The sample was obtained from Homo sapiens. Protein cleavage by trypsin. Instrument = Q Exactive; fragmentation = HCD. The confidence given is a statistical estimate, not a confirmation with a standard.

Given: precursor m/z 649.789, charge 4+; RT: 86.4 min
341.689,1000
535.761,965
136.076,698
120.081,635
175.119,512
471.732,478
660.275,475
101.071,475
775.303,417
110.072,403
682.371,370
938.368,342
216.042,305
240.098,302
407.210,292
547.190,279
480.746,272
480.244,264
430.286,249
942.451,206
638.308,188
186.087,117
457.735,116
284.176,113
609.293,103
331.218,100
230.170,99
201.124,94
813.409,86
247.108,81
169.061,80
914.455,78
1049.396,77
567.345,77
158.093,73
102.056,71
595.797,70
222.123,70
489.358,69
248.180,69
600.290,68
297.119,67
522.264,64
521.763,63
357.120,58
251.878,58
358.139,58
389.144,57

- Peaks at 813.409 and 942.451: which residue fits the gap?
  Peak-to-peak difference 129.042; matches glutamate (E), residue mass 129.043.

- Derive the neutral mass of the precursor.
  Subtract 1.00728 from the m/z and multiply the result by 4: 2595.127 Da.

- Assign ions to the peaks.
  175.119: y1
547.190: y3
660.275: y4
775.303: y5
938.368: y6
331.218: b1
430.286: b2
567.345: b3
284.176: b3^2
682.371: b4
341.689: b4^2
813.409: b5
407.210: b5^2
942.451: b6
471.732: b6^2
535.761: b7^2
609.293: b8^2
158.093: y1-NH3
1049.396: y7-NH3
600.290: b8-H2O^2
914.455: a6
186.087: GQ internal
357.120: IY(ph) internal
101.071: Q immonium
102.056: E immonium
110.072: H immonium
120.081: F immonium
136.076: Y immonium
216.042: Y(ph) immonium
230.170: intact tag

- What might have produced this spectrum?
  (tmt)-TVHDMEQFGQQQYDIY(ph)ER [99%]

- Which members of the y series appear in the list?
  y1, y3, y4, y5 and y6.

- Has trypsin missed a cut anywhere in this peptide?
  None present.

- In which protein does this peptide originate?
  Plakophilin-4 (PKP4, Q99569), residues 357 to 374.

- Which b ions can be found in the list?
  b1, b2, b3, b4, b5, b6, b7 and b8.